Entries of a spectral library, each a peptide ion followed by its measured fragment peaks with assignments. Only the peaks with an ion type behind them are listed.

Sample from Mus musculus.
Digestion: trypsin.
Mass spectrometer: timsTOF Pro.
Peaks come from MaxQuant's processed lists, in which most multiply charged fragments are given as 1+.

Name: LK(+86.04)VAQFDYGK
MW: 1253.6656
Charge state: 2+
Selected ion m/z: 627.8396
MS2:
300.230(14)[a2] 328.224(85)[b2]
427.293(25)[b3] 757.349(26)[y6]
828.385(89)[y7] 888.488(13)[b7]
927.455(97)[y8] 1108.582(13)[b9]
1141.587(49)[y9] 1254.666(1000)[precursor]
Confidence: strong

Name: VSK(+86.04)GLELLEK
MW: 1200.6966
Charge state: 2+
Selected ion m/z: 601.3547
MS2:
484.304(82)[y4-H2O] 502.329(127)[y4]
528.304(89)[b9++] 551.822(1000)[y9++]
592.349(121)[precursor-H2O++] 592.839(185)[precursor-NH3++]
631.363(311)[y5] 744.447(134)[y6]
801.471(687)[y7] 926.554(87)[b8]
997.592(112)[y8-H2O] 1015.592(185)[y8]
Confidence: strong